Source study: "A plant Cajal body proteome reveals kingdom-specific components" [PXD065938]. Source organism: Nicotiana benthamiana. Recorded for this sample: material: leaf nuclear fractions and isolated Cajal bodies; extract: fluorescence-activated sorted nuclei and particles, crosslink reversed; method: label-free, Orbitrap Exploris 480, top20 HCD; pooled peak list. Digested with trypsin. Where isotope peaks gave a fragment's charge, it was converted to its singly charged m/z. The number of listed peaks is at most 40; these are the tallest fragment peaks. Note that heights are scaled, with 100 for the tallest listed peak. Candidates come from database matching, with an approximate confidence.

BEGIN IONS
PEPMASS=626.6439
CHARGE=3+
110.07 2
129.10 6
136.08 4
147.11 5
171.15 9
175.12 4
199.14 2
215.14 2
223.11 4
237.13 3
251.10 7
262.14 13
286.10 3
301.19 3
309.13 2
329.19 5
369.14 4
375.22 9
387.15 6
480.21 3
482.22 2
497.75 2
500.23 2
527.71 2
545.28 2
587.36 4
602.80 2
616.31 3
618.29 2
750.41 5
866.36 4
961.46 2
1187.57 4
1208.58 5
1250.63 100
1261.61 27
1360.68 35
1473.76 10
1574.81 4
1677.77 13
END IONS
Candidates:
#1 DSTTIVGDGSTQEAVNKR: very likely
Mods: none; Chemical formula: C75H128N24O32; Theoretical neutral mass: 1876.9126 Da; Mass error: -1.5 ppm; Matched intensity: 32%; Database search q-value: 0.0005
Matched peaks: y1 = 175.12; y5 = 587.36; y10²⁺ = 545.28; y11²⁺ = 602.80; y12 = 1261.61; y13 = 1360.68; y14 = 1473.76; y15 = 1574.81; y11-NH3 = 1187.57; b3-H2O = 286.10; b4-H2O = 387.15; b5-H2O = 500.23